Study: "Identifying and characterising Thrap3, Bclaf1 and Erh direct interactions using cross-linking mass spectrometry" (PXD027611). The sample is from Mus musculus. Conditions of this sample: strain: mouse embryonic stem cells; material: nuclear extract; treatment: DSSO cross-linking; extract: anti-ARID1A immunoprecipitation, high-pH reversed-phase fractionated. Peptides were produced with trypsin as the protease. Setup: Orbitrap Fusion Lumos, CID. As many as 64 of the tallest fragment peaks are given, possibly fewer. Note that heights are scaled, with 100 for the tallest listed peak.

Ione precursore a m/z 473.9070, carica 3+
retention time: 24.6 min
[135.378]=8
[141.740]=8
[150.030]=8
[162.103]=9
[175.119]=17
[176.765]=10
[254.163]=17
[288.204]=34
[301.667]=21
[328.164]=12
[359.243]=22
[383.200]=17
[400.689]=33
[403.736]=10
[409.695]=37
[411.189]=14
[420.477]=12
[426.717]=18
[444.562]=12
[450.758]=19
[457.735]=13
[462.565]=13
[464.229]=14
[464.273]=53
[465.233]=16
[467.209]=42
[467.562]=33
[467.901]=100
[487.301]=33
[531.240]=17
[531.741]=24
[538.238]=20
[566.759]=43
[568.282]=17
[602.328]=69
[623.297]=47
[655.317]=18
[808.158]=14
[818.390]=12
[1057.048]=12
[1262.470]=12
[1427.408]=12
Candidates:
1. RPQGESYDQAIR	almost certain, 99%
Elemental formula: C59H94N20O21
Precursor mass error: +6.3 ppm
Intensity explained: 65%
Bonds covered: 8 of 11
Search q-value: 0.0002
Measured neutral mass: 1418.699 Da
Order taken from the database: R1-P2, Q3-E5
Annotation:
ion	m/z
y1	175.119
b2	254.163
y2	288.204
y5(2+)	301.667
b6(2+)	328.164
y3	359.243
y6(2+)	383.200
b7-H2O(2+)	400.689
b7(2+)	409.695
y7(2+)	426.717
b8(2+)	467.209
precursor-H2O(3+)	467.901
y4	487.301
b9(2+)	531.240
b10(2+)	566.759
b5	568.282
y5	602.328
b11(2+)	623.297
b6	655.317
b7	818.390